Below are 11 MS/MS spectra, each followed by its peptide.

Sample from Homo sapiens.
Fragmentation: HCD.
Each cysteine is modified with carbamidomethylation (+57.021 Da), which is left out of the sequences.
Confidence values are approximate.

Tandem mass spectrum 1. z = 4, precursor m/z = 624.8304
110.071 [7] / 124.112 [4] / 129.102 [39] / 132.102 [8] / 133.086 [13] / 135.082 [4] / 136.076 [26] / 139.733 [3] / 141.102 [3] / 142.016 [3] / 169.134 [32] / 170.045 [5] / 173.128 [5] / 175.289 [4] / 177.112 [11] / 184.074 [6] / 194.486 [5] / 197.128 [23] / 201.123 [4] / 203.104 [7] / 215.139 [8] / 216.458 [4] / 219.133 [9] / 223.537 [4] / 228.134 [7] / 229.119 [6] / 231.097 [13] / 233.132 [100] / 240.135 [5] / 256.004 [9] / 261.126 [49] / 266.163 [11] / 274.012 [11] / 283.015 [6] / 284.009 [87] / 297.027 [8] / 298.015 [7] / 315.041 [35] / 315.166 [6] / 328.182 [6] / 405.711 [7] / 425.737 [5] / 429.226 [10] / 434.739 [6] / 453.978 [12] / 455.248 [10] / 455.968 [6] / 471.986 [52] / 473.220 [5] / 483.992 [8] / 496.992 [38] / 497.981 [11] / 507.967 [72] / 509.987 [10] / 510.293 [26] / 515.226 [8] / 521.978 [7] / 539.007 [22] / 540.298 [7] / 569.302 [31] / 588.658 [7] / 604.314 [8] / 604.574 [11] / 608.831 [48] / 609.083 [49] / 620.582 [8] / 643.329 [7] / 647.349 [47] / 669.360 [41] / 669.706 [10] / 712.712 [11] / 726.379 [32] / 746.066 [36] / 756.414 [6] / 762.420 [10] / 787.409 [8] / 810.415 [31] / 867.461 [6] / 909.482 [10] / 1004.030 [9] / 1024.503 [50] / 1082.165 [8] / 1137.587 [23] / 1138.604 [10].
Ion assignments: imm H = 110.071, y1 = 132.102, imm Y = 136.076, b2-CH4SO = 197.128, y2-H2O = 201.123, y5 3+ = 216.458, y2 = 219.133, a2 = 233.132, b2 = 261.126, internal LNS = 315.166, y6 2+ = 405.711, internal YHK = 429.226, y7 2+ = 455.248, y4 = 510.293, internal DVYH = 515.226, y9 2+ = 569.302, y15 3+ = 588.658, precursor-CH4SO 4+ = 608.831, precursor-CH4SO 4+ iso1 = 609.083, precursor-NH3 4+ = 620.582, y5 = 647.349, y11 2+ = 669.360, y12 2+ = 726.379, y19 3+ = 746.066, y6 = 810.415, y7 = 909.482, y8 = 1024.503, y9 = 1137.587
Best match: M(+15.99)LTELEKALNSIIDVYHKYSL [99%]
Elemental formula: C113H182N26O35S
Share of listed intensity explained: 49%
Organism: Homo sapiens

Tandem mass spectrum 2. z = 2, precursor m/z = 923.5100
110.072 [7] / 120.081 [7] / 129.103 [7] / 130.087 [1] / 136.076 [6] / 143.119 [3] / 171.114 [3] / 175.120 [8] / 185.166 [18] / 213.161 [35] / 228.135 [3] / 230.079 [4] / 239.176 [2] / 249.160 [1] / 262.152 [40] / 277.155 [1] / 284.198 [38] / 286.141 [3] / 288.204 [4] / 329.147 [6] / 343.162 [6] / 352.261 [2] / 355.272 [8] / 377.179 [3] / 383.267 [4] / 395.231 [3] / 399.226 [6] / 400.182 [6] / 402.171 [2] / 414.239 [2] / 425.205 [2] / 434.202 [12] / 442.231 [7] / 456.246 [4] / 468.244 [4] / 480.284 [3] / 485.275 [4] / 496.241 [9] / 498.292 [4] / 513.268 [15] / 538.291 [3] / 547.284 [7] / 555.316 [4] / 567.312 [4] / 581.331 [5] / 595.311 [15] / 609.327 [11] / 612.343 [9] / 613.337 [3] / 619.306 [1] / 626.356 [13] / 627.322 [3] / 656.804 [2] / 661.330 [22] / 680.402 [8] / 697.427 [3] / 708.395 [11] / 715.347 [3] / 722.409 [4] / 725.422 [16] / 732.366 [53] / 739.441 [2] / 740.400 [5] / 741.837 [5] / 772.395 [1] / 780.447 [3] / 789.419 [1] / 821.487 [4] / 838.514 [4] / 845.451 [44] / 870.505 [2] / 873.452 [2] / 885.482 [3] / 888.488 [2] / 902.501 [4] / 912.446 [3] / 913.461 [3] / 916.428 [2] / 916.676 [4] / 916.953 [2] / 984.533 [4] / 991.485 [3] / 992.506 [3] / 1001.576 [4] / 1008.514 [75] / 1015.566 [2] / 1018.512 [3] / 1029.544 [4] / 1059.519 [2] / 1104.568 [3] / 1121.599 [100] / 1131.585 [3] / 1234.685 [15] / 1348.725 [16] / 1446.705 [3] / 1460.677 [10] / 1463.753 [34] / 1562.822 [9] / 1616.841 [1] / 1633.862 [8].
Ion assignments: imm Y = 136.076, internal AV-CO = 143.119, internal AV = 171.114, y1 = 175.120, a2 = 185.166, b2 = 213.161, internal NI = 228.135, internal DN = 230.079, internal LY-CO = 249.160, y2 = 262.152, internal LY = 277.155, b3 = 284.198, internal AVD = 286.141, internal VDN = 329.147, internal DNI = 343.162, a4 = 355.272, y3 = 377.179, b4 = 383.267, internal LAVD = 399.226, internal AVDN = 400.182, y4 = 434.202, internal VDNI = 442.231, internal DNIL = 456.246, b5-H2O = 480.284, b5 = 498.292, y5 = 547.284, b6-NH3 = 595.311, y11-NH3 2+ = 609.327, b6 = 612.343, y6 = 661.330, a7 = 697.427, b7-NH3 = 708.395, y7-NH3 = 715.347, b7 = 725.422, y7 = 732.366, b8-NH3 = 821.487, b8 = 838.514, y8 = 845.451, y9-NH3 = 991.485, b9 = 1001.576, y9 = 1008.514, y10-NH3 = 1104.568, y10 = 1121.599, y11 = 1234.685, y12 = 1348.725, y13 = 1463.753, y14 = 1562.822, y15-NH3 = 1616.841, y15 = 1633.862
Best match: VLAVDNILYIANLGDSR [99%]
Elemental formula: C82H136N22O26
Share of listed intensity explained: 77%
Organism: Homo sapiens

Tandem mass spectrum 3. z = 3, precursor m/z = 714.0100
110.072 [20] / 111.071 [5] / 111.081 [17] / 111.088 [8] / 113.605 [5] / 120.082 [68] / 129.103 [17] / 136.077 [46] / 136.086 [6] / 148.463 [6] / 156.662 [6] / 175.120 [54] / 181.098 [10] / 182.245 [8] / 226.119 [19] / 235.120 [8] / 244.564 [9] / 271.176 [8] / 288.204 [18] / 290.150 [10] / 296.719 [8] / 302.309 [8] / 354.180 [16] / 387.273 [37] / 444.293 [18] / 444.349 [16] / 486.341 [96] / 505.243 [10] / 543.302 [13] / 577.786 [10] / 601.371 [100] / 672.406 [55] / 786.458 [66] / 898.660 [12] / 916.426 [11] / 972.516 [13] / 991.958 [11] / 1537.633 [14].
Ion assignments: imm H = 110.072, imm F = 120.082, y1 = 175.120, internal PQ = 226.119, internal HP = 235.120, y2-NH3 = 271.176, y2 = 288.204, internal PQQ = 354.180, y3 = 387.273, y4 = 486.341, y5 = 601.371, y6 = 672.406, y7 = 786.458
Best match: (+42.01)-CSPVHPQQAFCNADVVIR [90%]
Elemental formula: C91H142N28O28S2
Share of listed intensity explained: 66%
Organism: Homo sapiens

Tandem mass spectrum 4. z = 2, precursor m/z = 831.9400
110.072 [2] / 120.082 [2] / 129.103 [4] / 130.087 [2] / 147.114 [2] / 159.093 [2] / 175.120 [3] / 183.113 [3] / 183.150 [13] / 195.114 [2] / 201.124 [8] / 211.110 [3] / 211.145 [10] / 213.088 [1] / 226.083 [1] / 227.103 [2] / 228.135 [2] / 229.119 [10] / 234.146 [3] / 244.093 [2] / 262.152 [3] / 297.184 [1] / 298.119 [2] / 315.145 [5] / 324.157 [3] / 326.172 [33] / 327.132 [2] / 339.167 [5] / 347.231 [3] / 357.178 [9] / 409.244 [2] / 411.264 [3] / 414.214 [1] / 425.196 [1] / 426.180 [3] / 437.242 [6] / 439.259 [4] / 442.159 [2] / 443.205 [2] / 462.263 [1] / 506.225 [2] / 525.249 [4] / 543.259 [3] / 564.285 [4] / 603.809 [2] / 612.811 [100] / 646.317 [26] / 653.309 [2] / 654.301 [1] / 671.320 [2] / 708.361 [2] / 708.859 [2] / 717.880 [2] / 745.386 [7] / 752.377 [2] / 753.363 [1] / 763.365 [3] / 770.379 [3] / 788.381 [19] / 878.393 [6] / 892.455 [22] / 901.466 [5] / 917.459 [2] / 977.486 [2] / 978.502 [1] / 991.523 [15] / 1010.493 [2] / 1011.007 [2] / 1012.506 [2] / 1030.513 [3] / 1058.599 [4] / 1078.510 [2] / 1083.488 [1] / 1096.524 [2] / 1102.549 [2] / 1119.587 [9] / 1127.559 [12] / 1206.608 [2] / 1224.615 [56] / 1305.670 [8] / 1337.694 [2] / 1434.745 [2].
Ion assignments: y1-H2O = 129.103, y1-NH3 = 130.087, y1 = 147.114, internal LP-CO = 183.150, internal PP = 195.114, a2 = 201.124, b2-H2O = 211.110, internal LP = 211.145, internal PE = 227.103, b2 = 229.119, y2 = 234.146, internal PPE = 324.157, b3 = 326.172, internal PGGD = 327.132, y3 = 347.231, a4 = 411.264, internal LPPE = 437.242, b4 = 439.259, internal PGGDD = 442.159, y11 2+ = 564.285, y12-H2O 2+ = 603.809, y12 2+ = 612.811, y14 2+ = 717.880, y8 = 788.381, y9 = 901.466, y10-H2O = 1012.506, y10 = 1030.513, y11 = 1127.559, y12-H2O = 1206.608, y12 = 1224.615, y13 = 1337.694, y14 = 1434.745
Best match: DLPLPPELPGGDDLSK [99%]
Elemental formula: C74H119N17O26
Share of listed intensity explained: 62%
Organism: Homo sapiens

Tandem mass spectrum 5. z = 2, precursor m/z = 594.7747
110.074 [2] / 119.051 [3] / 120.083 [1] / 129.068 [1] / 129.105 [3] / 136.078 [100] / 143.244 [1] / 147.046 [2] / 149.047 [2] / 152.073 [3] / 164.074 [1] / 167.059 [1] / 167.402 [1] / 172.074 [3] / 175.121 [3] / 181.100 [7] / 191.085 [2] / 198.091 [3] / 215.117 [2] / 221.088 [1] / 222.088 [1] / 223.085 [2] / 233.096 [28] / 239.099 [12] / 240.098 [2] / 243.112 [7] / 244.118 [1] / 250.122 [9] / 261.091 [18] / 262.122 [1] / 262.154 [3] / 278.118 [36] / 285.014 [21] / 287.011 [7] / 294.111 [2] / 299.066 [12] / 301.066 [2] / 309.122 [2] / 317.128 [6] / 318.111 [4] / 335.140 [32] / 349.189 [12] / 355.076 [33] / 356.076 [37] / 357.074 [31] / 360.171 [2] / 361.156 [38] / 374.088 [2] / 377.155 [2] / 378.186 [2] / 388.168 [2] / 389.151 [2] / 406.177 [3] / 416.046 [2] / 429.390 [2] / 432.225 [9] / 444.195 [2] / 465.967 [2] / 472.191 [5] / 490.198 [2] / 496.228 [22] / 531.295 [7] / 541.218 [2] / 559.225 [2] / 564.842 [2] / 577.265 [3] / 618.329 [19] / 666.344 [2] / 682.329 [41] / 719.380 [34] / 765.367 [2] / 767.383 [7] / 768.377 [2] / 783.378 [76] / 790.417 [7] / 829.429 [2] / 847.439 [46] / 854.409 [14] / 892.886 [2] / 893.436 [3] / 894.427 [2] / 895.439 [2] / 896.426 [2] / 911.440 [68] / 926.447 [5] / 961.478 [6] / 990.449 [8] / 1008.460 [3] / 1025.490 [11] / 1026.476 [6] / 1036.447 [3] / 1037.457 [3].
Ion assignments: internal GA = 129.068, imm Y = 136.078, internal NG = 172.074, y1 = 175.121, internal NGA = 243.112, a2 = 250.122, b2-NH3 = 261.091, y2 = 262.154, b2 = 278.118, b3-H2O = 317.128, b3-NH3 = 318.111, b3 = 335.140, y3 = 349.189, a4 = 378.186, b4-H2O = 388.168, b4-NH3 = 389.151, b4 = 406.177, y4-CH4SO = 432.225, b5-NH3 = 490.198, y4 = 496.228, y5-CH4SO = 531.295, y6-CH4SO = 618.329, y6 = 682.329, y7-CH4SO = 719.380, y7-H2O = 765.367, y7 = 783.378, y8-CH4SO = 790.417, y9-CH4SO = 847.439, y8 = 854.409, y9 = 911.440, y10-CH4SO = 961.478, y10-NH3 = 1008.460, y10 = 1025.490
Best match: YNGATSVM(+15.99)SSR [99%]
Elemental formula: C47H77N15O19S
Share of listed intensity explained: 64%
Organism: Homo sapiens

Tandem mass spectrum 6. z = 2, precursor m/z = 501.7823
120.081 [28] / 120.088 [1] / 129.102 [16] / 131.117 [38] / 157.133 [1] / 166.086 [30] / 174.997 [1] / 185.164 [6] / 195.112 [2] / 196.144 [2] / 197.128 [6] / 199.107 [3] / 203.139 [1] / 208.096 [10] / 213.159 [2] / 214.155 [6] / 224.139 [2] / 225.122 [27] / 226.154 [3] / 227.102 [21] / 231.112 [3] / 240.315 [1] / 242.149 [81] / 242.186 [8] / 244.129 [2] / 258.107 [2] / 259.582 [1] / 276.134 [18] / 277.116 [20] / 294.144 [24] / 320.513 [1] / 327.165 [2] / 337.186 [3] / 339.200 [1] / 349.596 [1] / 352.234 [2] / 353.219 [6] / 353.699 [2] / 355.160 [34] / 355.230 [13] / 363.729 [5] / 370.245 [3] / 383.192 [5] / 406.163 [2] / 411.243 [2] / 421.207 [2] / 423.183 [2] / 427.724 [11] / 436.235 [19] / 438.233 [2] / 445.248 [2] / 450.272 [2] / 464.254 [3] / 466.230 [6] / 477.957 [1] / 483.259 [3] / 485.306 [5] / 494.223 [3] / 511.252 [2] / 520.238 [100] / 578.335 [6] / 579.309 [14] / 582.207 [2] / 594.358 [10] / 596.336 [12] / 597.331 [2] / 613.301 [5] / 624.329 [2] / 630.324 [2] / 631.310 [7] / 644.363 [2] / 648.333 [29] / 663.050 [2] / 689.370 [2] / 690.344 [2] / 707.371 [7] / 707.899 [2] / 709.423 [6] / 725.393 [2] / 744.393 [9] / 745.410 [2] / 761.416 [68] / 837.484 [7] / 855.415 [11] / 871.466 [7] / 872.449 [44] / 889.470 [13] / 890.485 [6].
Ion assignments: imm F = 120.081, y1 = 166.086, internal PE-CO = 199.107, a2 = 214.155, b2-H2O = 224.139, b2-NH3 = 225.122, internal KP = 226.154, internal PE = 227.102, b2 = 242.149, internal LK = 242.186, internal EQ = 258.107, y2-H2O = 276.134, y2-NH3 = 277.116, y2 = 294.144, internal PEQ = 355.160, b3 = 355.230, internal QLK = 370.245, y3-NH3 = 406.163, y3 = 423.183, y7-H2O 2+ = 436.235, y4 = 520.238, y5-H2O = 630.324, y5-NH3 = 631.310, y5 = 648.333, b6 = 709.423, y6-NH3 = 744.393, y6 = 761.416, b7 = 837.484, y7-H2O = 871.466, y7-NH3 = 872.449, y7 = 889.470
Best match: IQLKPEQF [99%]
Elemental formula: C47H75N11O13
Share of listed intensity explained: 71%
Organism: Homo sapiens

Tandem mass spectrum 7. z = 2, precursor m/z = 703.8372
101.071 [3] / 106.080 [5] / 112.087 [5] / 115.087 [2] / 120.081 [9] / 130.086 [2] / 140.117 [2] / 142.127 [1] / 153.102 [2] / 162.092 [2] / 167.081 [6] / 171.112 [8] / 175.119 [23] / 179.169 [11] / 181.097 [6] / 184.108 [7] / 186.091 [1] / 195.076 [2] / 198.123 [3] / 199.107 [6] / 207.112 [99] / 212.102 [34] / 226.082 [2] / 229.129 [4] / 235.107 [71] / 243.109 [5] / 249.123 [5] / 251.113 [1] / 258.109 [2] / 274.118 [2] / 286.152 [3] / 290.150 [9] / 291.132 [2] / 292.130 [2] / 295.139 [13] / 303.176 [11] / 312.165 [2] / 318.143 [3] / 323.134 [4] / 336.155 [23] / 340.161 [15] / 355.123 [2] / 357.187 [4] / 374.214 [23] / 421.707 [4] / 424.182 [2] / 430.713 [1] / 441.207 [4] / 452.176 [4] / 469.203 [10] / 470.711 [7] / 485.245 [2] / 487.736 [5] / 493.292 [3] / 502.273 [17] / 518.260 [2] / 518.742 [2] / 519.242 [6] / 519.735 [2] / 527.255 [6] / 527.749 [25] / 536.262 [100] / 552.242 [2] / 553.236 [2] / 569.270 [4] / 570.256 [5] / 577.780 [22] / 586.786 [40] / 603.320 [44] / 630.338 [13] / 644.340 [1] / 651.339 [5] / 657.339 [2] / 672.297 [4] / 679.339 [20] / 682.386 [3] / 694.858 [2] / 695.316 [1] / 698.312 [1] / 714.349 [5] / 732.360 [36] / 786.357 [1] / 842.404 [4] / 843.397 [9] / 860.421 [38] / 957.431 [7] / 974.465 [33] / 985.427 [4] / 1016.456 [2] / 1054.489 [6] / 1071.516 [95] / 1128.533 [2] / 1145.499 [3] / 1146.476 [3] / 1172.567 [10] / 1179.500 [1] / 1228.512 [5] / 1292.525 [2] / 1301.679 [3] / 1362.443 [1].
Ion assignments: imm Q = 101.071, imm R-NH3 = 112.087, imm F = 120.081, internal TP-CO = 171.112, y1 = 175.119, internal TP-H2O = 181.097, internal PN-CO = 184.108, internal TP = 199.107, a2 = 207.112, internal PN = 212.102, b2 = 235.107, internal NQ = 243.109, internal FT = 249.123, internal QE = 258.109, y2-NH3 = 286.152, y2 = 303.176, b3-H2O = 318.143, b3 = 336.155, internal PNQ = 340.161, y3-NH3 = 357.187, y3 = 374.214, y7-H2O 2+ = 421.707, y7 2+ = 430.713, internal TPNQ = 441.207, internal PNQE = 469.203, y4-NH3 = 485.245, y8 2+ = 487.736, y4 = 502.273, y9-H2O 2+ = 527.255, y9-NH3 2+ = 527.749, y9 2+ = 536.262, y10-H2O 2+ = 577.780, y10 2+ = 586.786, y5 = 603.320, precursor-NH3 2+ = 695.316, internal PNQETQ = 698.312, y6-H2O = 714.349, y6 = 732.360, y7-H2O = 842.404, y7-NH3 = 843.397, y7 = 860.421, y8-NH3 = 957.431, y8 = 974.465, y9-NH3 = 1054.489, y9 = 1071.516, y10 = 1172.567
Best match: SFTPNQETQAQR [99%]
Elemental formula: C58H91N19O22
Share of listed intensity explained: 82%
Organism: Homo sapiens

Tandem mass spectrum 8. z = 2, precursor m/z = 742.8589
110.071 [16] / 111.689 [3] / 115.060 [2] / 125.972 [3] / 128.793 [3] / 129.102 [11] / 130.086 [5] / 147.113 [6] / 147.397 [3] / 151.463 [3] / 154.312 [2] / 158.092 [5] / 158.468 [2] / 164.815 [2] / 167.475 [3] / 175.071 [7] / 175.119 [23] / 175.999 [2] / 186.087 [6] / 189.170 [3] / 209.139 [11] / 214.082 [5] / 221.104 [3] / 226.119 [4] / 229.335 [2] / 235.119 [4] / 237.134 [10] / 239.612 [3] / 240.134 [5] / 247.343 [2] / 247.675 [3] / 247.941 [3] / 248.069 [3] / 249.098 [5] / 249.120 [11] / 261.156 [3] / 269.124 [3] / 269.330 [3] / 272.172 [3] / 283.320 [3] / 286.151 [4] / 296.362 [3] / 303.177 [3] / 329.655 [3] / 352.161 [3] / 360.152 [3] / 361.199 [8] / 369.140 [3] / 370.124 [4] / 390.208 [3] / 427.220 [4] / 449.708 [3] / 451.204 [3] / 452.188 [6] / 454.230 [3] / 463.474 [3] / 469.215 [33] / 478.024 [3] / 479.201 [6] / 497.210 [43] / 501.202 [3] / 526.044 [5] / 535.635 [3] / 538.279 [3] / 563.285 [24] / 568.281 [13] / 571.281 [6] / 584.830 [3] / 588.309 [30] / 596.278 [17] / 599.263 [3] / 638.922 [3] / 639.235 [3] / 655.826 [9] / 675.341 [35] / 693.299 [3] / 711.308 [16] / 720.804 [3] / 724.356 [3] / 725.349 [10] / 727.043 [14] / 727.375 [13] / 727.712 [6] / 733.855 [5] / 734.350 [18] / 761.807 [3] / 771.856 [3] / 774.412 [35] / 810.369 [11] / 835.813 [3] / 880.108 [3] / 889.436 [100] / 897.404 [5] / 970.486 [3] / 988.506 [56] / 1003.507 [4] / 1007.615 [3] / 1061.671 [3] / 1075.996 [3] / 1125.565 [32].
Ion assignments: imm H = 110.071, y1-NH3 = 158.092, b2 = 175.071, y1 = 175.119, internal GQ = 186.087, internal HV-CO = 209.139, b3-H2O = 214.082, internal HV = 237.134, y2-NH3 = 286.151, y2 = 303.177, internal HVD = 352.161, b4 = 360.152, y3 = 390.208, a5 = 469.215, b5-H2O = 479.201, b5 = 497.210, y10 2+ = 563.285, a6 = 568.281, y5-NH3 = 571.281, y5 = 588.309, b6 = 596.278, y12 2+ = 655.826, y6 = 675.341, b7-H2O = 693.299, b7 = 711.308, precursor-H2O 2+ = 733.855, precursor-NH3 2+ = 734.350, y7 = 774.412, b8 = 810.369, y8 = 889.436, b9 = 897.404, y9-H2O = 970.486, y9 = 988.506, y10 = 1125.565
Best match: SSGQHVDVSPTSQR [99%]
Elemental formula: C59H97N21O24
Share of listed intensity explained: 69%
Organism: Homo sapiens

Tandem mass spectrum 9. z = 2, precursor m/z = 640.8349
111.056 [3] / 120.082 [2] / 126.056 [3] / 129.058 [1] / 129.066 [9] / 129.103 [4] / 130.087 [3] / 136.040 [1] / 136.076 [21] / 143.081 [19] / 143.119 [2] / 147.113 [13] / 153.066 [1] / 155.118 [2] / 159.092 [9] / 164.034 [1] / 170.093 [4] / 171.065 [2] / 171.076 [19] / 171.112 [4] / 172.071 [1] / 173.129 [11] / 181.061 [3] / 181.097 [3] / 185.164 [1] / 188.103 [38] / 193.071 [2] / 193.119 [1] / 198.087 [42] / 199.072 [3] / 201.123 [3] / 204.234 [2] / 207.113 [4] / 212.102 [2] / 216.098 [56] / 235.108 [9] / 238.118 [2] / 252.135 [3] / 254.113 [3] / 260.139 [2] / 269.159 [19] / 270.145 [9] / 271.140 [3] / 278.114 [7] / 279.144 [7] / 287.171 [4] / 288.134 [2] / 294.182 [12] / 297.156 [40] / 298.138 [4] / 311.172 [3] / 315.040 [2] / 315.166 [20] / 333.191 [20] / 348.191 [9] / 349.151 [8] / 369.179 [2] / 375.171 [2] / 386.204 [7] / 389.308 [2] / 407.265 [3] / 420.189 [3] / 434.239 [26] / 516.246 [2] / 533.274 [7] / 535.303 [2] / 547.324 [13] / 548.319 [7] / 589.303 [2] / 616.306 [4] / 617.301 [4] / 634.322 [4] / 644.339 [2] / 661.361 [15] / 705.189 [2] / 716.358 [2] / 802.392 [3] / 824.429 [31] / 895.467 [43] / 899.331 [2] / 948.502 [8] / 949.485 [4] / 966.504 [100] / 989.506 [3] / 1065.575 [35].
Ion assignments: y1-H2O = 129.103, y1-NH3 = 130.087, imm Y = 136.076, internal AA = 143.081, internal VA-CO = 143.119, y1 = 147.113, imm W = 159.092, internal VA = 171.112, internal TV-CO = 173.129, a2 = 188.103, b2-H2O = 198.087, b2-NH3 = 199.072, internal TV = 201.123, internal AY-CO = 207.113, b2 = 216.098, internal AY = 235.108, internal TW-CO = 260.139, internal YN = 278.114, a3 = 287.171, internal TW = 288.134, b3-H2O = 297.156, b3-NH3 = 298.138, b3 = 315.166, y2 = 333.191, internal AYN = 349.151, b4-NH3 = 369.179, b4 = 386.204, internal AAYN = 420.189, y3 = 434.239, y4 = 547.324, y5-NH3 = 644.339, y5 = 661.361, y6 = 824.429, y7 = 895.467, y8-H2O = 948.502, y8-NH3 = 949.485, y8 = 966.504, y9 = 1065.575
Best match: NTVAAYNLTWK [99%]
Elemental formula: C59H89N15O17
Share of listed intensity explained: 77%
Organism: Homo sapiens

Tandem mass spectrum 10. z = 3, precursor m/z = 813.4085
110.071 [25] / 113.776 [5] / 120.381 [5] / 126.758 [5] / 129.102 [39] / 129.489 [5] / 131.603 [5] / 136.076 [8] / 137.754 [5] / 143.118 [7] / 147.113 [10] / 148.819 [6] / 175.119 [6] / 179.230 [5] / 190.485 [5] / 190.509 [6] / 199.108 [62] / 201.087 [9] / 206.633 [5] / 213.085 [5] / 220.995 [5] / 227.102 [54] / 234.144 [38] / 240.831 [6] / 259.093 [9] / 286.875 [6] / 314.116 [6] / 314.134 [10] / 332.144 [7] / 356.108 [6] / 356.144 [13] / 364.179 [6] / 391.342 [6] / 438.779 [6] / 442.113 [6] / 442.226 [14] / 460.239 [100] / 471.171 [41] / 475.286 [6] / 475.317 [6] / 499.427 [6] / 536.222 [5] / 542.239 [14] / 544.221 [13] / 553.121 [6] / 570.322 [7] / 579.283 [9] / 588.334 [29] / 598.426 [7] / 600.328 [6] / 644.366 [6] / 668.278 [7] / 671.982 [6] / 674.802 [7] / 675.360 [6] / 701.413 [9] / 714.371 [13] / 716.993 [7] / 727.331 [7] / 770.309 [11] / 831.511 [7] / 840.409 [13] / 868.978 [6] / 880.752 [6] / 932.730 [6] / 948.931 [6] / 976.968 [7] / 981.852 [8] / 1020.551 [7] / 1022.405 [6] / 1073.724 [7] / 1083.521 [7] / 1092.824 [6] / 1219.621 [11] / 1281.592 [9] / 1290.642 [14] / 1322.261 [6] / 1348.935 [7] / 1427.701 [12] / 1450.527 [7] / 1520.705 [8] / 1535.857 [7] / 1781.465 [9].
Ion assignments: imm H = 110.071, y1-H2O = 129.102, y1 = 147.113, a2 = 199.108, internal AE = 201.087, b2 = 227.102, y2 = 234.144, internal EE = 259.093, internal PES = 314.134, b3 = 356.144, y4-H2O = 442.226, y4 = 460.239, b4 = 471.171, y5-H2O = 570.322, y5 = 588.334, b12 2+ = 674.802, y6 = 701.413
Best match: PEEDVAEIQHAEEFLIKPESK [99%]
Elemental formula: C108H168N26O38
Share of listed intensity explained: 51%
Organism: Homo sapiens

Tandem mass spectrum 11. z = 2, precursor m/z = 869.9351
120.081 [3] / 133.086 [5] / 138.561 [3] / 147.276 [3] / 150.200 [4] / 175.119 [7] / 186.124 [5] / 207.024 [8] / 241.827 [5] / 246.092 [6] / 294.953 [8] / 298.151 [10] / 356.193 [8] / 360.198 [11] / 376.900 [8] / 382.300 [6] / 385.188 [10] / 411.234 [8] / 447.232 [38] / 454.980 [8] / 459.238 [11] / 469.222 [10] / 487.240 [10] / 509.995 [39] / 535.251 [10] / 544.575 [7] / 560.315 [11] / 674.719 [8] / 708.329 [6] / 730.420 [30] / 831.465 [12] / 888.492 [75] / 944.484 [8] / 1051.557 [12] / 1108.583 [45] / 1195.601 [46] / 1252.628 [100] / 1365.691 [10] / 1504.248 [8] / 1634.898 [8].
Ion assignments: y1 = 175.119, internal MGG = 246.092, y3 = 360.198, y4 = 447.232, a6 = 459.238, b6-H2O = 469.222, b6 = 487.240, y5 = 560.315, y7 = 730.420, y8 = 831.465, y9 = 888.492, y10 = 1051.557, y11 = 1108.583, y12 = 1195.601, y13 = 1252.628, y14 = 1365.691
Best match: GAMGGLGSGYGTGLLSANR [99%]
Elemental formula: C72H119N23O25S
Share of listed intensity explained: 69%
Organism: Homo sapiens